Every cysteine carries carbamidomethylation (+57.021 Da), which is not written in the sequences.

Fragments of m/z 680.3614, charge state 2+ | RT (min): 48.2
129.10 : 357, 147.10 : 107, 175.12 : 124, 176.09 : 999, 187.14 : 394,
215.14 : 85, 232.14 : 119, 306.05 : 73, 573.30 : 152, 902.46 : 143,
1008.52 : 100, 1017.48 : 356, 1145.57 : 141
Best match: TLKDAEELLN[Deamidated]GR - medium, 75%
Ions assigned: y1+ (175.12) | a2+ (187.14) | b2+ (215.14) | y2+ (232.14) | y10++ (573.30) | y8+ (902.46) | y9+ (1017.48) | y10+ (1145.57)

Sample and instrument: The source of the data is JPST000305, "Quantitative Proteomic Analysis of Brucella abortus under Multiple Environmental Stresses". The sample is from Brucella abortus. Experimental condition: strain: 104-M; material: cells. Proteolysis was carried out with trypsin. Source instrument: Q Exactive.